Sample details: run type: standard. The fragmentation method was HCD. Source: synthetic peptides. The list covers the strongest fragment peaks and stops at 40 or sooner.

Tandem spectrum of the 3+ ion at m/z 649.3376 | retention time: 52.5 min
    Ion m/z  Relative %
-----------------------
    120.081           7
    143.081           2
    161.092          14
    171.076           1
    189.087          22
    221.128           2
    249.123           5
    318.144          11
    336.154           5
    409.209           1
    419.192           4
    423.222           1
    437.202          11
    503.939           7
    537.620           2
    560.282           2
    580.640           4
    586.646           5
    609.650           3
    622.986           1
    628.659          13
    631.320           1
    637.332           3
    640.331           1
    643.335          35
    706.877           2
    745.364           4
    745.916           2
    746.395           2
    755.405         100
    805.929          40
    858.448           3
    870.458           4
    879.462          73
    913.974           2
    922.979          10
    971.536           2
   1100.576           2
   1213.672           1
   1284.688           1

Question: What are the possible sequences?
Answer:
#1 TSFTPQALEILNAHFEK: confident

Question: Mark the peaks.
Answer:
| m/z | ion |
|---|---|
| 120.08 | Imm-F |
| 161.09 | a2+ |
| 171.08 | b2-H2O+ |
| 189.09 | b2+ |
| 221.13 | FT-CO internal |
| 249.12 | FT internal |
| 318.14 | b3-H2O+ |
| 336.15 | b3+ |
| 409.21 | a4+ |
| 419.19 | b4-H2O+ |
| 423.22 | y3+ |
| 437.20 | b4+ |
| 537.62 | y14+++ |
| 560.28 | y4+ |
| 586.65 | y15+++ |
| 631.32 | y5+ |
| 643.34 | precursor-H2O+++ |
| 706.88 | y12++ |
| 745.36 | y6+ |
| 746.40 | y13-H2O++ |
| 755.41 | y13++ |
| 805.93 | y14++ |
| 858.45 | y7+ |
| 870.46 | y15-H2O++ |
| 879.46 | y15++ |
| 913.97 | y16-H2O++ |
| 922.98 | y16++ |
| 971.54 | y8+ |
| 1100.58 | y9+ |
| 1284.69 | y11+ |